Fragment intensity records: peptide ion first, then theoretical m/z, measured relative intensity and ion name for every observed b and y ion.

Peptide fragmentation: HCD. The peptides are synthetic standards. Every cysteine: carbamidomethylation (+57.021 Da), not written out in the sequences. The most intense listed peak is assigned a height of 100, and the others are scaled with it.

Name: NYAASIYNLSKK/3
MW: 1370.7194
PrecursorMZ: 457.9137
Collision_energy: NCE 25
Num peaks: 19
147.113 6 y1+
275.208 1 y2+
278.114 16 b2+
295.187 1 y5++
349.151 6 b3+
362.240 8 y3+
376.719 7 y6++
433.261 12 y7++
475.324 5 y4+
476.777 41 y8++
507.220 1 b5+
512.295 79 y9++
547.814 100 y10++
589.367 17 y5+
629.346 20 y11++
752.430 26 y6+
865.514 5 y7+
952.546 13 y8+
1023.583 2 y9+

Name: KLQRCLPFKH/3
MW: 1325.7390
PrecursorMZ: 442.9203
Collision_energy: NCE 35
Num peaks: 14
156.077 100 y1+
264.650 2 y4++
284.172 5 y2+
343.692 2 b5++
400.234 3 b6++
431.240 3 y3+
448.760 3 b7++
522.295 2 b8++
528.293 7 y4+
543.287 4 y8++
586.342 2 b9++
599.829 9 y9++
799.461 3 b6+
1043.582 12 b8+

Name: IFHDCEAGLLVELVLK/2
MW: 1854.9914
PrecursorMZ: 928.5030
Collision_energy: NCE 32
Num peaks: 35
147.113 15 y1+
260.197 27 y2+
261.160 2 b2+
359.265 14 y3+
398.219 31 b3+
472.349 12 y4+
513.246 14 b4+
522.234 15 b9++
578.776 26 b10++
601.392 11 y5+
628.311 18 b11++
673.276 5 b5+
692.832 20 b12++
700.460 6 y6+
749.374 5 b13++
798.427 100 y14++
798.908 20 b14++
802.319 9 b6+
813.544 7 y7+
871.961 19 y15++
873.356 10 b7+
926.628 2 y8+
930.377 15 b8+
983.650 13 y9+
1043.462 38 b9+
1054.687 13 y10+
1156.546 33 b10+
1183.730 7 y11+
1255.614 12 b11+
1343.760 18 y12+
1384.657 29 b12+
1458.787 25 y13+
1497.741 10 b13+
1595.846 5 y14+
1596.809 9 b14+

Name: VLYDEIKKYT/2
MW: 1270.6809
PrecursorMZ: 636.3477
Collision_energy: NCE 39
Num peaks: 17
120.066 19 y1+
213.160 100 b2+
283.129 22 y2+
376.223 1 b3+
391.226 2 y6++
411.224 50 y3+
448.740 8 y7++
491.250 4 b4+
530.271 13 y8++
539.319 42 y4+
586.814 4 y9++
620.293 3 b5+
652.403 8 y5+
781.445 6 y6+
896.472 12 y7+
1059.536 10 y8+
1172.620 1 y9+

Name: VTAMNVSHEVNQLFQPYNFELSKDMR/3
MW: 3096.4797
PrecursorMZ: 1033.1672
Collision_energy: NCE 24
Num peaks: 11
306.159 60 y2+
655.812 80 b12++
700.337 80 y11++
712.354 40 b13++
849.917 20 b15++
1015.494 40 y16++
1025.508 20 y8+
1241.595 20 y20++
1396.671 40 b24++
1399.667 100 y11+
1698.827 20 b15+

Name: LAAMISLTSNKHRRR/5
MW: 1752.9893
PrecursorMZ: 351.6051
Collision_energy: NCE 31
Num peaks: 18
175.119 42 y1+
185.128 78 b2+
256.166 100 b3+
312.694 6 y4++
318.522 7 y7+++
352.204 31 y8+++
376.741 5 y5++
387.206 12 b4+
389.899 5 y9+++
418.909 7 y10+++
433.763 13 y6++
477.279 51 y7++
500.290 1 b5+
527.300 1 b14+++
527.802 99 y8++
584.344 7 y9++
627.861 13 y10++
684.403 2 y11++

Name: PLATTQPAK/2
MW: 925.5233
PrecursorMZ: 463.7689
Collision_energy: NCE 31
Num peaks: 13
147.113 11 y1+
211.144 37 b2+
218.150 5 y2+
282.181 11 b3+
315.203 73 y3+
383.229 3 b4+
443.261 3 y4+
484.277 1 b5+
544.309 9 y5+
612.335 9 b6+
645.357 24 y6+
716.394 100 y7+
829.478 45 y8+